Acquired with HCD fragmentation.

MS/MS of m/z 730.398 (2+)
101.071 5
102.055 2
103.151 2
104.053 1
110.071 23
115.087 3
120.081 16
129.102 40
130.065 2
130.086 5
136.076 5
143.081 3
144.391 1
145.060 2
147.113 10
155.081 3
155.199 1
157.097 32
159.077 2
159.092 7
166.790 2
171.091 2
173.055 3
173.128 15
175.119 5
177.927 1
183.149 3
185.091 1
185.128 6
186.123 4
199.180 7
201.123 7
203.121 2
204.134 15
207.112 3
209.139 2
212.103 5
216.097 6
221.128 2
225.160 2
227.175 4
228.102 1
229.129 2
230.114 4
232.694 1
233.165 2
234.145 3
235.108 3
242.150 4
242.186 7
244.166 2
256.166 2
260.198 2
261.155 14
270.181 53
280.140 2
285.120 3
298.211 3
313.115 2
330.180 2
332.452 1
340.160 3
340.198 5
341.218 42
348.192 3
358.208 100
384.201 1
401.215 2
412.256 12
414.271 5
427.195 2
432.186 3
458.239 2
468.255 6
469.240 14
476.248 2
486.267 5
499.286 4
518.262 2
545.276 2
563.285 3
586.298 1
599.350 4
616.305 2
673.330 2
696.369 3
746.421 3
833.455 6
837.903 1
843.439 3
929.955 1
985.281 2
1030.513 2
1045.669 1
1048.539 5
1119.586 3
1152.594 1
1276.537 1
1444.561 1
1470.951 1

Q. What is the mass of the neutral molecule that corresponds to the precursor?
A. The neutral mass is 1458.781 Da, from (m/z − 1.00728) × 2.

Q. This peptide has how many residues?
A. The peptide is 14 residues long.

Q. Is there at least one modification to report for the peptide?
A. Yes. Modification list: carbamylation on the N-terminus.

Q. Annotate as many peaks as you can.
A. 101.071 -> imm Q, 115.087 -> internal-AA-CO, 120.081 -> imm F, 129.102 -> a_1, 130.086 -> y_1-NH3, 143.081 -> internal-AA, 147.113 -> y_1, 155.081 -> internal-PG, 157.097 -> b_1, 159.077 -> internal-AS, 185.128 -> internal-IA, 186.123 -> y_2-H2O, 204.134 -> y_2, 207.112 -> internal-SF-CO, 212.103 -> internal-PGG, 216.097 -> internal-SQ, 230.114 -> internal-AAS, 235.108 -> internal-SF, 242.150 -> internal-LQ, 242.186 -> a_2, 256.166 -> internal-IAA, 261.155 -> y_3, 270.181 -> b_2, 330.180 -> internal-SFL-H2O, 340.160 -> internal-QPGG, 340.198 -> y_4-H2O, 341.218 -> b_3, 348.192 -> internal-SFL, 358.208 -> y_4, 412.256 -> b_4, 469.240 -> y_5-NH3, 476.248 -> internal-QSFL, 486.267 -> y_5, 499.286 -> b_5, 599.350 -> y_6, 696.369 -> b_7-H2O, 746.421 -> y_7, 833.455 -> y_8, 843.439 -> b_8-H2O, 1048.539 -> y_10, 1119.586 -> y_11

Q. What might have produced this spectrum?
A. [+43.0058]-LIAASQSFLQPGGK
Certainty: confident, 99%

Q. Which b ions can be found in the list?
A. b1, b2, b3, b4 and b5.

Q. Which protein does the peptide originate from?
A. Talin-1 (TLN1, Q9Y490), residues 986 to 999.

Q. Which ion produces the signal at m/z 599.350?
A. m/z 599.350, ion y_6, the last 6 residues (LQPGGK), charge 1+.